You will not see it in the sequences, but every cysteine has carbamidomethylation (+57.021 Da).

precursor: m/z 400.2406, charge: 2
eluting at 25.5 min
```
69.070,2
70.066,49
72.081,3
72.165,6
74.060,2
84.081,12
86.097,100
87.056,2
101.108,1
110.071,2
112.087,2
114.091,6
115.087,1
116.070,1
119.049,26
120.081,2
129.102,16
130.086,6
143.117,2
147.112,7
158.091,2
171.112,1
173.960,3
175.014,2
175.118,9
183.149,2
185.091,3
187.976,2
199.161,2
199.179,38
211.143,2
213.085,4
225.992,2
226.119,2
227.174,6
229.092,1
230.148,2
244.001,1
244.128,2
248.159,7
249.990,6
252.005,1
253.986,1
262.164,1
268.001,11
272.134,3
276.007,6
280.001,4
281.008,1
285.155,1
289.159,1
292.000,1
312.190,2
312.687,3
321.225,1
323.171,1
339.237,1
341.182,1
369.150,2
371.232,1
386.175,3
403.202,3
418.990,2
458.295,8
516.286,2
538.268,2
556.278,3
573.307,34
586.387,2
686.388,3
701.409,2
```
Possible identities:
1. LIGINNR: 0.99
Formula: C34H62N12O10 | Monoisotopic mass: 798.4712 Da | Explained intensity: 48% | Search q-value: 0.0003 | From protein: Indole-3-glycerol phosphate synthase (trpC, A0A0K2GCM6) | Position in protein: 191-197 | Taxon: Nitrospira moscoviensis | Precursor neutral mass: 798.467 Da | Order not shown by the fragments: none
Marked peaks:
* 86.097 = L/I immonium
* 87.056 = N immonium
* 112.087 = R-NH3 immonium
* 143.117 = int IG-CO
* 158.091 = y1-NH3
* 171.112 = int IG
* 175.118 = y1
* 199.179 = a2
* 227.174 = b2
* 229.092 = int NN
* 272.134 = y2-NH3
* 285.155 = int GIN
* 289.159 = y2
* 386.175 = y3-NH3
* 403.202 = y3
* 516.286 = y4
* 556.278 = y5-NH3
* 573.307 = y5
* 686.388 = y6

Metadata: The specimen is from Nitrospira moscoviensis. The sample: run type: fraction series; strain: M-1; genome: NZ_CP011801.1; material: cells; medium: NOB mineral salts medium with nitrite; setting: membrane bioreactor, steady state; extract: soluble protein fraction, high pH reversed-phase fractionated; fraction: high pH fraction 5. Digestion protease: trypsin. Spectra were acquired on Q Exactive.